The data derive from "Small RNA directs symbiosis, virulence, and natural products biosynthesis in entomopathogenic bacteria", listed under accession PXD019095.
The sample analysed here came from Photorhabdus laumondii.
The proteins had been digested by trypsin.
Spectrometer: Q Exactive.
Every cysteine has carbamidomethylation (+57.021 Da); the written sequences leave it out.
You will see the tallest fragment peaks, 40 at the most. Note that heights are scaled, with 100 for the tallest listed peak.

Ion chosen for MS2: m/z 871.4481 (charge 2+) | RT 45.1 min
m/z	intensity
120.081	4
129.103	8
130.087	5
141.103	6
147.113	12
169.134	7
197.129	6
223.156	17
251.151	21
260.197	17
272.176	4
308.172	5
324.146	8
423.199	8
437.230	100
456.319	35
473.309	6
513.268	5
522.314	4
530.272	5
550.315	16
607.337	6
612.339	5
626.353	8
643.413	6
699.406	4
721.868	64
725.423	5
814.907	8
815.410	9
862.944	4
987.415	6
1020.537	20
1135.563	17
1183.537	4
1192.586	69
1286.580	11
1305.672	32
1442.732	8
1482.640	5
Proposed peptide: IWHIGN[Deamidated]GYTNEPVLK [99%]
Elemental formula: C81H120N20O23; Matched intensity: 89%; From protein: Succinylornithine transaminase (astC, Q7N2G7); Protein positions: 71-85; Organism: Photorhabdus laumondii; Measured neutral mass: 1740.882 Da
Peak identities: y(1)-H2O 129.103 | y(1)-NH3 130.087 | y(1) 147.113 | int PV-CO 169.134 | int PV 197.129 | int HI-CO 223.156 | int HI 251.151 | y(2) 260.197 | a(2) 272.176 | int HIG 308.172 | int WH 324.146 | int HIGN[Deamidated] 423.199 | b(3) 437.230 | y(4) 456.319 | a(4) 522.314 | b(4) 550.315 | b(5) 607.337 | y(6) 699.406 | y(13)++ 721.868 | y(14)++ 814.907 | y(14)++ isotope 815.410 | precursor-NH3++ 862.944 | y(9) 1020.537 | y(10) 1135.563 | y(11) 1192.586 | b(11) 1286.580 | y(12) 1305.672 | y(13) 1442.732